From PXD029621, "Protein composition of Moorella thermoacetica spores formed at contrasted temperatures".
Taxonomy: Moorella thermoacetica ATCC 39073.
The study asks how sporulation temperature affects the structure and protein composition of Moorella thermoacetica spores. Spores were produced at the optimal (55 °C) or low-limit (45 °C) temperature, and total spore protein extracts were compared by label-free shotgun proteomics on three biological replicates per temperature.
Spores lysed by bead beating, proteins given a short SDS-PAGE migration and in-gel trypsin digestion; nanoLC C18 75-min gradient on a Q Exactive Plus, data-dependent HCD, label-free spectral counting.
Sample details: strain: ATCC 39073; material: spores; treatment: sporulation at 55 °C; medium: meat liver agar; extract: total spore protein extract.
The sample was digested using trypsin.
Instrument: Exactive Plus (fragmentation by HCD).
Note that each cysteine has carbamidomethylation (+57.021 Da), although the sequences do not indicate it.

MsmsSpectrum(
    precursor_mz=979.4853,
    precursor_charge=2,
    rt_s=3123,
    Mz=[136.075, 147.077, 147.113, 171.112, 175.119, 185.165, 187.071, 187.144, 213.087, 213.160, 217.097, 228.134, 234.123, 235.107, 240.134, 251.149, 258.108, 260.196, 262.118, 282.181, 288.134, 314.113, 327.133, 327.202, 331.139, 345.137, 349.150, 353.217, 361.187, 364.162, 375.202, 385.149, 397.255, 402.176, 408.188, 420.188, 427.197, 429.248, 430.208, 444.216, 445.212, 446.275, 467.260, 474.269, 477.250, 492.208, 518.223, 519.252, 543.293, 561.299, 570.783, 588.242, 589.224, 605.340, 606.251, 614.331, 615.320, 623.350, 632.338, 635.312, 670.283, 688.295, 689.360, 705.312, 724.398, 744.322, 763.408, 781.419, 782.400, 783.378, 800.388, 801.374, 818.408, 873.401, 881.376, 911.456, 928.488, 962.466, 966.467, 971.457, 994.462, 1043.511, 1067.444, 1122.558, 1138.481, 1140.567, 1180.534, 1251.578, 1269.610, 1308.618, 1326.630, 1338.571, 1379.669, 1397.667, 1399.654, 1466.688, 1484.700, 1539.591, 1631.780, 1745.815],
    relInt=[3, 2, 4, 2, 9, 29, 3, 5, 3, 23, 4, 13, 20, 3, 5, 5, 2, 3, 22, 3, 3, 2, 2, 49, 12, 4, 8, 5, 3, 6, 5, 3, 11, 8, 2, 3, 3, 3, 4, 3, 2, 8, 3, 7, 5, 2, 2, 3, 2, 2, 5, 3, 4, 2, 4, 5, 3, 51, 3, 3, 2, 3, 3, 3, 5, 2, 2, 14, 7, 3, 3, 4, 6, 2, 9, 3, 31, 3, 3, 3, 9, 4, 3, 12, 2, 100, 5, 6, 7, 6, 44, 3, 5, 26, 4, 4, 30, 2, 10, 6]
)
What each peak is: [(147.113, "y1 +K"), (260.196, "y2 +I"), (397.255, "y3 +H"), (623.350, "y5 +PE"), (724.398, "y6 +T"), (781.419, "y7 +G"), (928.488, "y8 +F"), (1043.511, "y9 +D"), (1140.567, "y10 +P"), (570.783, "y10 2+"), (1269.610, "y11 +E"), (635.312, "y11 2+"), (1326.630, "y12 +G"), (1397.667, "y13 +A"), (1484.700, "y14 +S"), (1631.780, "y15 +F"), (1745.815, "y16 +N"), (873.401, "y16 2+"), (213.160, "b2 +VI"), (327.202, "b3 +N"), (474.269, "b4 +F"), (561.299, "b5 +S"), (632.338, "b6 +A"), (689.360, "b7 +G"), (818.408, "b8 +E"), (605.340, "y5-H2O"), (763.408, "y7-H2O"), (911.456, "y8-NH3"), (1122.558, "y10-H2O"), (1308.618, "y12-H2O"), (1379.669, "y13-H2O"), (1466.688, "y14-H2O"), (543.293, "b5-H2O"), (614.331, "b6-H2O"), (800.388, "b8-H2O"), (801.374, "b8-NH3"), (185.165, "a2"), (446.275, "a4"), (187.071, "internal GE"), (213.087, "internal PD"), (217.097, "internal FS-H2O"), (228.134, "internal IN"), (234.123, "internal NF-CO"), (235.107, "internal FS"), (251.149, "internal HI"), (258.108, "internal AGE"), (262.118, "internal NF"), (331.139, "internal NFS-H2O"), (349.150, "internal NFS"), (364.162, "internal PEH"), (375.202, "internal INF"), (420.188, "internal NFSA"), (518.223, "internal PDFGT")]
Proposed peptides:
#1 VINFSAGEPDFGTPEHIK	0.99
Chemical formula: C89H132N22O28
Error: -1.1 ppm
Backbone bonds with an ion: 15 of 17
Order taken from the database: V1-I2, P14-E15